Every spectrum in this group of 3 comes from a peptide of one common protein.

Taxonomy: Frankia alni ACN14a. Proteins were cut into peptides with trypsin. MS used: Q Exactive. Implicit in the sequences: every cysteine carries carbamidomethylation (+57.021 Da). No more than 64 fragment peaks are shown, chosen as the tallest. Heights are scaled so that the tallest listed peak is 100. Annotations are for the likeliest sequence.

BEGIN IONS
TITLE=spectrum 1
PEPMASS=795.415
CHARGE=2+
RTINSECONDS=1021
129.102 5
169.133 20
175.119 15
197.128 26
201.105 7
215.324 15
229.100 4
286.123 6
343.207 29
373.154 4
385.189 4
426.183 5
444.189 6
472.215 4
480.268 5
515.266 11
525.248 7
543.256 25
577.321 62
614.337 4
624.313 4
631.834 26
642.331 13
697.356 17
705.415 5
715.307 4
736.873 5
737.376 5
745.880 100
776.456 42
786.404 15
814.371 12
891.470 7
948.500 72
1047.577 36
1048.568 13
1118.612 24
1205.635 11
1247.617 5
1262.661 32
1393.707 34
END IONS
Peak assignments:
169.13	a2
175.12	y1
197.13	b2
201.11	PM-CO internal
229.10	PM internal
286.12	PMG internal
343.21	y3
373.15	PMGS internal
385.19	b4
444.19	PMGSA internal
472.22	b5
480.27	y4
515.27	a6
525.25	b6-H2O
543.26	b6
577.32	y5
614.34	a7
624.31	b13²⁺
631.83	y13²⁺
642.33	b7
697.36	y14²⁺
705.42	y6
736.87	y15-H2O²⁺
737.38	y15-NH3²⁺
745.88	y15²⁺
776.46	y7
786.40	precursor-H2O²⁺
814.37	b9
891.47	y8
948.50	y9
1047.58	y10
1118.61	y11
1205.64	y12
1247.62	b13
1262.66	y13
1393.71	y14
Putative IDs:
- VPMGSAVGDAKPHPAR (0.99)

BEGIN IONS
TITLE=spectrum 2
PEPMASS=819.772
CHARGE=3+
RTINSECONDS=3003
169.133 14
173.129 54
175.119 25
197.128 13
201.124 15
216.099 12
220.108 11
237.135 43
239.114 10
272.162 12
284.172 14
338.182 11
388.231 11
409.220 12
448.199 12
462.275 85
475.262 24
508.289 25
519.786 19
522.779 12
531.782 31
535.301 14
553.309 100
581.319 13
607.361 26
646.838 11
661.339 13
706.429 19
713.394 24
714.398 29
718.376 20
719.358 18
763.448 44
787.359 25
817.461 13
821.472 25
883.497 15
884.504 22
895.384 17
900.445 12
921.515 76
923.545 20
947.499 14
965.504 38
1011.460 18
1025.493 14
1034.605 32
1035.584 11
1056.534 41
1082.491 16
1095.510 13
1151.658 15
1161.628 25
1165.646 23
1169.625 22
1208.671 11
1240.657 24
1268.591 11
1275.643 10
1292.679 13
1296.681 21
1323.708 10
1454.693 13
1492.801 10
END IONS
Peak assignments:
169.13	PV-CO internal
197.13	PV internal
237.14	b2
239.11	HT internal
272.16	TAV internal
284.17	y2
338.18	b3
409.22	b4
508.29	b5
522.78	b11-H2O²⁺
531.78	b11²⁺
535.30	y5-H2O
553.31	y5
581.32	b12²⁺
607.36	b6
646.84	b13²⁺
706.43	b7
763.45	b8
921.52	y9
947.50	b10-H2O
965.50	b10
1034.61	y10
1161.63	b12
1165.65	y11
1292.68	b13
1296.68	y12
1492.80	y14
Putative IDs:
- VHTAVVVGSDPVMMLTGPIPATHK (0.99)

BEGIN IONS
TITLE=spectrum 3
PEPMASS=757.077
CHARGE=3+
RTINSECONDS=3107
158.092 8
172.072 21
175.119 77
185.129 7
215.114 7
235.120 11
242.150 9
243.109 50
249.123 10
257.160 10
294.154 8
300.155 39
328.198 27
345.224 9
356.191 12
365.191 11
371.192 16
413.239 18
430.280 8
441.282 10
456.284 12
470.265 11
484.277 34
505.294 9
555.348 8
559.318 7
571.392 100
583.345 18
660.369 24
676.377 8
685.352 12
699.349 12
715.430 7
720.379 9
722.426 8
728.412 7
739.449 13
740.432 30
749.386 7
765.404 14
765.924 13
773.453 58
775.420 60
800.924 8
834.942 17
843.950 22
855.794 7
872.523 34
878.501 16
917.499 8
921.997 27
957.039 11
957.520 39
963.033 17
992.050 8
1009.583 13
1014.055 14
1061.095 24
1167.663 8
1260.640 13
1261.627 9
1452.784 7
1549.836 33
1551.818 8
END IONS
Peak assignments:
158.09	y1-NH3
172.07	b2
175.12	y1
185.13	AL internal
215.11	a3
235.12	HP internal
242.15	GAL internal
243.11	b3
294.15	GVH internal
328.20	a4
356.19	b4
365.19	AGVH internal
430.28	y4
505.29	y9²⁺
559.32	y5
660.37	y6
676.38	y20³⁺
699.35	b15²⁺
720.38	b8
773.45	y7
775.42	y15²⁺
834.94	y16-H2O²⁺
843.95	y16²⁺
872.52	y8
922.00	y18²⁺
957.52	y19²⁺
1009.58	y9
1014.06	y20²⁺
1167.66	y11
1260.64	b14
1452.78	y14
1549.84	y15
Putative IDs:
- NGALAGVHPGDLSAHVLTELAAR (0.99)

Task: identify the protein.
3-ketoacyl-CoA thiolase (Thiolase I, acetyl-CoA transferase), in complex with FadB (fadA, Q0REJ4).

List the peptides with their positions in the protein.
NGALAGVHPGDLSAHVLTELAAR (5-27), VPMGSAVGDAKPHPAR (109-124), VHTAVVVGSDPVMMLTGPIPATHK (252-275).

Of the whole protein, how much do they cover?
The peptides include 63 of the 369 residues of the protein (17%).